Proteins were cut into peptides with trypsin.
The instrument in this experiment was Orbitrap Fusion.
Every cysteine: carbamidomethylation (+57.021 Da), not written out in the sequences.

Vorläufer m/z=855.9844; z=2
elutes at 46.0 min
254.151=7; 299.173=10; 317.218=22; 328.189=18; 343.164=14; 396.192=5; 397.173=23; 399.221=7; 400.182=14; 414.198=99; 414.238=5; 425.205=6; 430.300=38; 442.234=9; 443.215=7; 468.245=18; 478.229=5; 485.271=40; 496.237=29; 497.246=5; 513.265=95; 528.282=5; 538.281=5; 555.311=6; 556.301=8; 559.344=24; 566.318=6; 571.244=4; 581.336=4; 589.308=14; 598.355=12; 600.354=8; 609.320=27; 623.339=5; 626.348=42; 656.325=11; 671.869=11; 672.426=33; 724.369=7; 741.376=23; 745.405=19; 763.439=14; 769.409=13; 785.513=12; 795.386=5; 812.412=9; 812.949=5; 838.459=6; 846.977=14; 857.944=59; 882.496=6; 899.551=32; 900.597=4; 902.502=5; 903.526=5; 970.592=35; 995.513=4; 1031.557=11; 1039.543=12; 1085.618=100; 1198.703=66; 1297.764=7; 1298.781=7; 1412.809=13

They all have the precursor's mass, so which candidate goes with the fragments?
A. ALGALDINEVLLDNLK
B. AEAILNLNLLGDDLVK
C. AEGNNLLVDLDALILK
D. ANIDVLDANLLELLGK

D (ANIDVLDANLLELLGK). Matched b and y ion counts: 0 for A, 1 for B, 3 for C and 19 for D.

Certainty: secure
Annotation:
1085.618 y10
414.198 b4
513.265 b5
1198.703 y11
626.348 b6
485.271 a5
430.300 y4
970.592 y9
672.426 y6
899.551 y8
496.237 b5-NH3
609.320 b6-NH3
559.344 y5
741.376 b7
397.173 b4-NH3
317.218 y3
846.977 parent-H2O++
763.439 y14++
1412.809 y13
1039.543 b10
598.355 a6
785.513 y7
299.173 b3
812.412 b8
399.221 VLDA internal
443.215 DVLD internal
1297.764 y12
396.192 b4-H2O
795.386 b8-NH3